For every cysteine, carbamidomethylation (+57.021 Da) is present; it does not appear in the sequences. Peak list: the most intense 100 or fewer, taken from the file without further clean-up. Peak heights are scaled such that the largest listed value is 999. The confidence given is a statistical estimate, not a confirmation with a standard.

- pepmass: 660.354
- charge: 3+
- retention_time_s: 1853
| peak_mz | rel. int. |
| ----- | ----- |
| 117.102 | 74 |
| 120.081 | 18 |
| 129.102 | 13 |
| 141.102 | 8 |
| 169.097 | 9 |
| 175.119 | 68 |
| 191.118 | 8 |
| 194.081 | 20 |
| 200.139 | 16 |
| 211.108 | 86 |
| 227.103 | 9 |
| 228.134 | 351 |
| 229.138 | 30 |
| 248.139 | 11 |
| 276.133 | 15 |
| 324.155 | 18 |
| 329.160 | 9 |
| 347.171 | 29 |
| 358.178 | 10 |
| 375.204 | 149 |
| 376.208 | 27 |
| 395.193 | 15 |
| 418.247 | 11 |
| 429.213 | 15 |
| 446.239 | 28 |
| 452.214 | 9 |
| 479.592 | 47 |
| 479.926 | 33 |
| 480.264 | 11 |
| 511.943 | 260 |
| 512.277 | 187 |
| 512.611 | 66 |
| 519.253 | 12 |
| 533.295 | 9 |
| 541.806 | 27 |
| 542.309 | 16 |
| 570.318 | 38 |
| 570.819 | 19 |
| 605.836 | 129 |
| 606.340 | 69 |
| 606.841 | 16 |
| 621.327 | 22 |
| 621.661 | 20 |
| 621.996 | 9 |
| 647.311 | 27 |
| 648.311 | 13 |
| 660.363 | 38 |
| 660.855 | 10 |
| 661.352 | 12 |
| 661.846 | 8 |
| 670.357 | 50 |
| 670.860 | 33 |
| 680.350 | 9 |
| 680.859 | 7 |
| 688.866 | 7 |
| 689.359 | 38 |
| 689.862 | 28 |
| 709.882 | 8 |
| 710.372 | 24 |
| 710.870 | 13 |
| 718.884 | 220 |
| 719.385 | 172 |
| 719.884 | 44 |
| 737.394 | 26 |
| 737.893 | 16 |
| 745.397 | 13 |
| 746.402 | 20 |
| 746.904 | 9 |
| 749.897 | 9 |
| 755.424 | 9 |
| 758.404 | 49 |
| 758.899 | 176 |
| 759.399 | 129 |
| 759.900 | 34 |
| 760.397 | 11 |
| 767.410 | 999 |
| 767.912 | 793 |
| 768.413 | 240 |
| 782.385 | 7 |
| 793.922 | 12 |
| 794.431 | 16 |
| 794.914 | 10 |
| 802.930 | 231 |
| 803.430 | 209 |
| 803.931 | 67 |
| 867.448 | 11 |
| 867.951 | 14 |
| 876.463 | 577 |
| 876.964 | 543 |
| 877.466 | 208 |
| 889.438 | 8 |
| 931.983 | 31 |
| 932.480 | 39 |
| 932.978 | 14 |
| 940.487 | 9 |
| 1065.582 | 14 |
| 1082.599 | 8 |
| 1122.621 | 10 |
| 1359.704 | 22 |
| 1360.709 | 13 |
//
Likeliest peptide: VQFAPPEAGPGPSAQTIRR (prob. 0.99)
Molecular formula: C87H139N27O26
Theoretical neutral mass: 1978.0385 Da
Intensity explained: 84%
Residues whose order the peaks leave open: P10-R18
Peak annotations: 120.081 -> F immonium | 141.102 -> AP-CO internal | 169.097 -> AP internal | 175.119 -> y1+ | 200.139 -> a2+ | 211.108 -> b2-NH3+ | 227.103 -> PE internal | 228.134 -> b2+ | 229.138 -> b2+ iso1 | 248.139 -> QF-CO internal | 276.133 -> QF internal | 324.155 -> PPE internal | 347.171 -> QFA internal | 358.178 -> b3-NH3+ | 375.204 -> b3+ | 376.208 -> b3+ iso1 | 395.193 -> APPE internal | 418.247 -> a4+ | 429.213 -> b4-NH3+ | 446.239 -> b4+ | 452.214 -> PPEAG internal | 533.295 -> y10-NH3++ | 541.806 -> y10++ | 542.309 -> y10++ iso1 | 570.318 -> y11++ | 570.819 -> y11++ iso1 | 605.836 -> y12++ | 606.340 -> y12++ iso1 | 606.841 -> y12++ iso2 | 670.357 -> y13++ | 670.860 -> y13++ iso1 | 709.882 -> y14-H2O++ | 710.372 -> y14-NH3++ | 710.870 -> y14-NH3++ iso1 | 718.884 -> y14++ | 719.385 -> y14++ iso1 | 719.884 -> y14++ iso2 | 758.404 -> y15-H2O++ | 758.899 -> y15-NH3++ | 759.399 -> y15-NH3++ iso1 | 759.900 -> y15-NH3++ iso2 | 760.397 -> y15-NH3++ iso3 | 767.410 -> y15++ | 767.912 -> y15++ iso1 | 768.413 -> y15++ iso2 | 793.922 -> y16-H2O++ | 794.431 -> y16-H2O++ iso1 | 802.930 -> y16++ | 803.430 -> y16++ iso1 | 803.931 -> y16++ iso2 | 867.951 -> y17-NH3++ | 876.463 -> y17++ | 876.964 -> y17++ iso1 | 877.466 -> y17++ iso2 | 931.983 -> y18-NH3++ | 932.480 -> y18-NH3++ iso1 | 932.978 -> y18-NH3++ iso2 | 940.487 -> y18++ | 1065.582 -> y10-NH3+ | 1082.599 -> y10+

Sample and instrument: Recorded for this sample: run type: standard. Fragmentation method: HCD. These are synthetic peptides, not a digest.